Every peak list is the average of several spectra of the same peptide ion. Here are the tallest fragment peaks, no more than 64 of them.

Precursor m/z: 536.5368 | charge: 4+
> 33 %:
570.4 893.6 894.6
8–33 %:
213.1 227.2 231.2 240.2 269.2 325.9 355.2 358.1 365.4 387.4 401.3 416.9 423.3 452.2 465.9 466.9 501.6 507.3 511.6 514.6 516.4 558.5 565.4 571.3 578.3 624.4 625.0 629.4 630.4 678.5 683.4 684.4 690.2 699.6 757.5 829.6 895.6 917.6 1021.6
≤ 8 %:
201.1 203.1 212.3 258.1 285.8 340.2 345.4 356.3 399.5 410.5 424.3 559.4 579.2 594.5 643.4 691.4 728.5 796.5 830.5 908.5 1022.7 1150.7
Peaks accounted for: 345.4 [b6++] | 387.4 [y3] | 465.9 [b8++] | 501.6 [b9++] | 516.4 [y4] | 558.5 [b10++] | 629.4 [y5] | 630.4 [y5 M+1] | 699.6 [b13-H2O++] | 728.5 [y6] | 829.6 [y7] | 830.5 [y7 M+1]
Likeliest peptide: LHGHEDLQANAQTVLEVLR
How sure: near certain
Competing matches: none
Calculated mass: 2142.1182 Da
Share of listed intensity explained: 18%
Cleavages seen: 9 of 18
Protein match: Bifunctional protein TrpGD (trpGD, P00904)
Protein positions: 498-516

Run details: Source organism: Escherichia coli. The fragmentation method was HCD. Low-resolution MS/MS; allow 0.5 m/z on fragment masses.